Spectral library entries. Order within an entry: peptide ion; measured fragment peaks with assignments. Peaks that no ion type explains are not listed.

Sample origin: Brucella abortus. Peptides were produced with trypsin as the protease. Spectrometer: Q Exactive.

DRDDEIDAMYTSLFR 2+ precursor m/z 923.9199
120.081 9 = F immonium
136.076 33 = Y immonium
175.119 62 = y1
387.162 13 = b3
502.191 62 = b4
744.310 14 = b6
857.885 12 = y14-NH3++
859.346 88 = b7
866.406 94 = y14++
914.918 22 = precursor-H2O++
915.406 54 = precursor-NH3++
930.375 11 = b8
988.493 100 = y8
1061.412 29 = b9
1103.520 34 = y9
1216.616 11 = y10
1345.646 38 = y11
1575.714 11 = y13
Certainty: near certain

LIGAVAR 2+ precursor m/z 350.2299
157.107 2 = y1-H2O
158.093 3 = y1-NH3
175.120 13 = y1
199.181 43 = a2
227.176 12 = b2
456.258 6 = y5-NH3
473.284 100 = y5
569.341 1 = y6-NH3
586.368 39 = y6
Certainty: very likely

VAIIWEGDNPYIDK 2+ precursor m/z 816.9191
129.103 10 = y1-H2O
143.118 14 = a2
159.092 15 = W immonium
171.113 69 = b2
199.181 33 = int(II-CO)
227.175 7 = int(II)
262.140 12 = y2
284.198 100 = b3
635.344 54 = y5
749.376 25 = y6
921.437 62 = y8
1050.480 60 = y9
1236.551 90 = y10
Certainty: near certain

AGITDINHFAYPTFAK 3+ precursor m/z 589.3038
120.082 42 = F immonium
130.087 8 = y1-NH3
136.076 10 = Y immonium
147.113 27 = y1
200.139 12 = y2-H2O
201.123 9 = y2-NH3
217.082 8 = int(TD)
218.150 13 = y2
242.151 9 = b3
252.110 8 = int(NH)
365.221 13 = y3
532.761 10 = y9-NH3++
541.278 13 = y9++
563.327 100 = y5
598.300 11 = y10++
712.358 15 = y12++
726.387 12 = y6
762.878 28 = y13++
779.405 64 = y7-H2O
797.421 38 = y7
847.937 8 = y15++
944.484 38 = y8
1081.535 9 = y9
Certainty: near certain

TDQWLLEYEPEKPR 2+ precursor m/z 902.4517
159.092 3 = W immonium
175.120 3 = y1
189.087 5 = a2
217.082 9 = b2
244.092 3 = int(DQ)
272.173 20 = y2
287.151 6 = int(QW-CO)
300.171 5 = int(WL)
315.145 7 = int(QW)
327.129 5 = b3-H2O
345.142 46 = b3
355.198 6 = int(PEK)
400.268 15 = y3
428.230 3 = int(QWL)
430.174 5 = int(DQW)
503.227 10 = a4
514.197 2 = b4-NH3
531.221 29 = b4
616.315 5 = a5
626.367 58 = y5
644.305 19 = b5
730.387 3 = y11++
737.391 3 = y6-H2O
755.408 19 = y6
757.385 3 = b6
785.902 3 = y12-NH3++
886.434 3 = b7
893.945 2 = precursor-NH3++
918.471 55 = y7
1029.497 6 = y8-H2O
1030.480 3 = y8-NH3
1047.513 73 = y8
1143.572 3 = y9-NH3
1160.597 100 = y9
1273.683 52 = y10
1459.751 16 = y11
1629.778 2 = b13
Certainty: near certain

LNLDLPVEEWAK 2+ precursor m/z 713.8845
129.103 2 = y1-H2O
130.086 2 = y1-NH3
147.114 3 = y1
159.092 2 = W immonium
197.129 5 = int(PV)
200.140 15 = a2
201.124 2 = y2-NH3
211.108 18 = b2-NH3
218.151 4 = y2
228.135 73 = b2
324.193 3 = b3-NH3
326.173 10 = int(DLP)
341.220 6 = b3
342.205 7 = int(LDL)
343.161 15 = int(NLD)
404.231 18 = y3
428.250 2 = a4
429.723 5 = y7++
438.236 1 = b4-H2O
445.170 1 = int(EEW)
455.215 16 = int(PVEE)
456.247 17 = b4
515.262 2 = y4-H2O
533.276 9 = y4
541.334 2 = a5
552.310 2 = b5-NH3
569.332 2 = b5
641.296 9 = int(PVEEW)
644.302 2 = y5-H2O
662.313 10 = y5
761.382 5 = y6
858.438 100 = y7
971.522 26 = y8
1086.549 31 = y9
1199.632 27 = y10
1313.671 5 = y11
Certainty: near certain